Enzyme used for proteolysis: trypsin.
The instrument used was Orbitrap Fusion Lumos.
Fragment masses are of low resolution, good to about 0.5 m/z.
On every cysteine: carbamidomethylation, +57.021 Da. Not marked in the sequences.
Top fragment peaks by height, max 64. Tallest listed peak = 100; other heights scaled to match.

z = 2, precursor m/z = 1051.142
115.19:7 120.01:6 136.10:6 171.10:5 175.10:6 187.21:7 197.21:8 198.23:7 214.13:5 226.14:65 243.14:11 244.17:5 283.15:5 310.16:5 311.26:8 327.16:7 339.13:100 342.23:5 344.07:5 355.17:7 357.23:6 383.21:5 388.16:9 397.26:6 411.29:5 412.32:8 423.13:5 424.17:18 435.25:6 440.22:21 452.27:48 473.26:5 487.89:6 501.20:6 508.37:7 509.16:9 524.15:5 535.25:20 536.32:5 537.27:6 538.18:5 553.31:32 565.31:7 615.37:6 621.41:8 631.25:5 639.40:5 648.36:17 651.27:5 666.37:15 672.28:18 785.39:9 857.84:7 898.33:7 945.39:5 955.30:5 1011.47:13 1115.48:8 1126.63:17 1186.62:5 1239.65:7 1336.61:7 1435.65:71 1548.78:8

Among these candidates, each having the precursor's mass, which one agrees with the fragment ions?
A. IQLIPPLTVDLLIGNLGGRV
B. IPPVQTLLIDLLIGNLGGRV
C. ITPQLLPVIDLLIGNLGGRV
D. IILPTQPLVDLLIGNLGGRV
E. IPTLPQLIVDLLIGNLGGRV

C; ITPQLLPVIDLLIGNLGGRV. Per candidate, the matched b and y ions number 10 for A, 10 for B, 14 for C, 11 for D and 8 for E.

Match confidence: 99%
Peaks accounted for: y4 388.16 | y5 501.20 | y6 615.37 | y7 672.28 | y8 785.39 | y10 1011.47 | y11 1126.63 | y12 1239.65 | y14 1435.65 | y15 1548.78 | b4 440.22 | b5 553.31 | b6 666.37 | b2-H2O 197.21 | b4-NH3 423.13 | b5-H2O 535.25 | b6-H2O 648.36 | b11-NH3 1186.62 | a2 187.21 | a4 412.32